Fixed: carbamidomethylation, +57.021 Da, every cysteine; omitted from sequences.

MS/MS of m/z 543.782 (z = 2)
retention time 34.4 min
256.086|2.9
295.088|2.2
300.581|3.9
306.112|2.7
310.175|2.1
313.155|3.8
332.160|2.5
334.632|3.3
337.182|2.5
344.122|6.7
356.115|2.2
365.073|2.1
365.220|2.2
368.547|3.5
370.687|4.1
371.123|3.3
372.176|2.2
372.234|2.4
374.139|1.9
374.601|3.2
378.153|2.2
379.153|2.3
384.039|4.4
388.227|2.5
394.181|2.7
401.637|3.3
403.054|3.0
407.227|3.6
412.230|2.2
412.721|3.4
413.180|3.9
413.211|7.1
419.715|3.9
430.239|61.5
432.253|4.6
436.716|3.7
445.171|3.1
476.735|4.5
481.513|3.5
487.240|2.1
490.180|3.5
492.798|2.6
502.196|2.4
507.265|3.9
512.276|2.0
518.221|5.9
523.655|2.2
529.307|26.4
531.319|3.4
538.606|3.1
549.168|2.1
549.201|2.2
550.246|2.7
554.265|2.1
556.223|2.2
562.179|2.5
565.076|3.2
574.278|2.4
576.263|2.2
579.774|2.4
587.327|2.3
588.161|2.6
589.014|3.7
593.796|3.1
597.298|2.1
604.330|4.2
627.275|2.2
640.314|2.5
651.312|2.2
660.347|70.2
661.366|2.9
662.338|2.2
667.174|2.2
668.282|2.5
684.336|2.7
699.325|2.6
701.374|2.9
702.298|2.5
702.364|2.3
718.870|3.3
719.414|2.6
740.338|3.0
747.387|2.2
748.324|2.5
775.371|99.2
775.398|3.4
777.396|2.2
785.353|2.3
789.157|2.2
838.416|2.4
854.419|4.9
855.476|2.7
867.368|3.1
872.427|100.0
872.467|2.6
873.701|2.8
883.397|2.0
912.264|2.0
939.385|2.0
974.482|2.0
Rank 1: ITPDMVPSAR
Reliability: firm
Mods: none
Theoretical neutral mass: 1085.5539 Da
Share of listed intensity explained: 61%
Cleavages seen: 6 of 9
Observed mass: 1085.549 Da
Order not shown by the fragments: P7-R10
Matched peaks: 412.230 y4-H2O, 413.211 y4-NH3, 430.239 y4, 436.716 y8^2, 445.171 int. TPDM, 487.240 y9^2, 512.276 y5-NH3, 529.307 y5, 627.275 int. PDMVPS, 660.347 y6, 775.371 y7, 854.419 y8-H2O, 872.427 y8

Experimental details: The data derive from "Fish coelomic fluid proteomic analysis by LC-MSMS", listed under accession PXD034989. Peptides were produced with trypsin as the protease. The instrument used was timsTOF Pro.